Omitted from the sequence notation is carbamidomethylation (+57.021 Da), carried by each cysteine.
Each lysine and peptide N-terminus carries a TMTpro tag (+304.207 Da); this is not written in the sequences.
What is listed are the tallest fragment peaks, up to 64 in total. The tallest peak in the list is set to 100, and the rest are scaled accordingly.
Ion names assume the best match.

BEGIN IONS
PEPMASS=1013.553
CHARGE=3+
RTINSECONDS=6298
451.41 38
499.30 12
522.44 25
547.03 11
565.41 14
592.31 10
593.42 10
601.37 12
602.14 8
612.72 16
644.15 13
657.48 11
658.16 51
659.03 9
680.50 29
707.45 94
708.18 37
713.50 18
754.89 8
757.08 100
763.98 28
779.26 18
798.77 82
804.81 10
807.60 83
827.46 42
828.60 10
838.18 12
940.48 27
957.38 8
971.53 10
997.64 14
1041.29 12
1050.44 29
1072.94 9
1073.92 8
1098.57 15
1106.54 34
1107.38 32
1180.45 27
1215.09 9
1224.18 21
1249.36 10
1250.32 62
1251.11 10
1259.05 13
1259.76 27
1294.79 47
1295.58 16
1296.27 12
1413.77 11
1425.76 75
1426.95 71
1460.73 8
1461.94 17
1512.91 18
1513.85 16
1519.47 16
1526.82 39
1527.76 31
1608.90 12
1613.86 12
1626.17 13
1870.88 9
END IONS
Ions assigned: 451.41 is y1, 522.44 is y2, 680.50 is y4, 1098.57 is y8, 1425.76 is y11, 713.50 is y11^2, 1526.82 is y12, 763.98 is y12^2, 499.30 is b2, 601.37 is b8^2, 658.16 is b9^2, 1413.77 is b10, 707.45 is b10^2, 1512.91 is b11, 757.08 is b11^2, 1613.86 is b12, 807.60 is b12^2, 1180.45 is b19^2, 1259.05 is b21^2, 1294.79 is b22^2, 754.89 is y12-H2O^2, 1250.32 is b21-H2O^2, 827.46 is y5 or b5, 940.48 is b6 or y6, 1050.44 is y17^2 or b17^2, 1106.54 is y18^2 or b18^2, 1426.95 is y11+i, 1513.85 is b11+i, 1527.76 is y12+i
Assignment: GHQLSITCLVVTPDDSAIFSAAK
Conf.: almost certain
Mods: only the fixed ones
Molecular formula: C122[13C]14H222N30[15N]4O41S
Share of listed intensity explained: 66%
Backbone bonds with an ion: 10 of 22
From protein: U3 small nucleolar RNA-interacting protein 2 (RRP9, O43818)
Position in protein: 144-166
Measured neutral mass: 3037.637 Da

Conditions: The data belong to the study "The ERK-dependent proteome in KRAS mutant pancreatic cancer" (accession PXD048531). Sample from Homo sapiens. Sample details: material: cultured cells; health: pancreatic ductal adenocarcinoma (KRAS mutant); extract: total peptides (global proteome); multiplexed conditions: SCH772984 1 uM vs vehicle (DMSO), 1 h and 24 h; fraction: 15. The enzyme used for digestion was trypsin. Peptides were fragmented with CID and the spectra were recorded on Orbitrap Fusion Lumos. Expect fragment mass errors of up to 0.5 m/z.